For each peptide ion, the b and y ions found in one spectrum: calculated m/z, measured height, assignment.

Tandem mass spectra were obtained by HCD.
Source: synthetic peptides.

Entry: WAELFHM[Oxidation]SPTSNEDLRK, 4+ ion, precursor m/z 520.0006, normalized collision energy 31
(147.113, 32) [y1]
(208.653, 29) [y3^2]
(258.124, 32) [b2]
(266.166, 24) [y4^2]
(303.214, 8) [y2]
(330.687, 16) [y5^2]
(387.166, 13) [b3]
(387.709, 32) [y6^2]
(416.298, 89) [y3]
(431.225, 42) [y7^2]
(477.561, 32) [y12^3]
(481.749, 13) [y8^2]
(500.250, 63) [b4]
(509.726, 5) [b8^2]
(526.584, 32) [y13^3]
(530.275, 76) [y9^2]
(531.325, 100) [y4]
(564.279, 34) [y14^3]
(573.791, 45) [y10^2]
(607.293, 53) [y15^3]
(630.972, 89) [y16^3]
(647.319, 55) [b5]
(660.367, 74) [y5]
(715.838, 47) [y12^2]
(774.410, 66) [y6]
(789.372, 29) [y13^2]
(845.914, 24) [y14^2]
(861.442, 76) [y7]
(962.490, 21) [y8]
(1018.445, 5) [b8]
(1059.543, 16) [y9]
(1146.575, 5) [y10]

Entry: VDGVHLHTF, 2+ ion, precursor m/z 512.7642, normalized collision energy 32
(166.086, 100) [y1]
(215.103, 12) [b2]
(267.134, 36) [y2]
(272.124, 16) [b3]
(327.672, 8) [y5^2]
(404.193, 15) [y3]
(405.716, 10) [y7^2]
(430.225, 7) [b8^2]
(463.230, 16) [y8^2]
(508.251, 5) [b5]
(517.277, 7) [y4]
(621.336, 9) [b6]
(654.336, 20) [y5]
(758.394, 8) [b7]
(810.426, 13) [y7]
(925.453, 15) [y8]

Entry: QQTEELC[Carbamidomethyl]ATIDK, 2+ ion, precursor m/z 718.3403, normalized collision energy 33
(147.113, 44) [y1]
(257.124, 35) [b2]
(262.140, 100) [y2]
(354.173, 4) [y6^2]
(358.172, 7) [b3]
(375.224, 42) [y3]
(410.715, 2) [y7^2]
(476.271, 58) [y4]
(547.309, 52) [y5]
(616.257, 2) [b5]
(707.339, 97) [y6]
(729.341, 3) [b6]
(820.423, 79) [y7]
(949.466, 72) [y8]
(1078.509, 38) [y9]
(1179.556, 74) [y10]
(1289.568, 3) [b11]
(1307.615, 2) [y11]

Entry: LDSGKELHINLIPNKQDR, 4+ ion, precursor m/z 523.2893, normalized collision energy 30
(175.119, 29) [y1]
(229.118, 32) [b2]
(273.653, 3) [y4^2]
(290.146, 6) [y2]
(379.201, 58) [y6^2]
(418.204, 26) [y3]
(435.743, 3) [y7^2]
(440.730, 16) [b8^2]
(449.921, 6) [y11^3]
(487.616, 13) [y12^3]
(497.272, 16) [b9^2]
(546.299, 16) [y4]
(549.307, 19) [y9^2]
(554.293, 55) [b10^2]
(573.328, 6) [y14^3]
(592.336, 16) [y15^3]
(605.849, 19) [y10^2]
(610.835, 52) [b11^2]
(621.346, 68) [y16^3]
(630.309, 6) [b6]
(639.346, 3) [b17^3]
(659.689, 68) [y17^3]
(660.342, 42) [y5]
(667.377, 13) [b12^2]
(674.378, 10) [y11^2]
(730.920, 6) [y12^2]
(743.393, 3) [b7]
(757.395, 100) [y6]
(795.442, 6) [y13^2]
(870.479, 6) [y7]
(880.452, 10) [b8]
(1220.663, 3) [b11]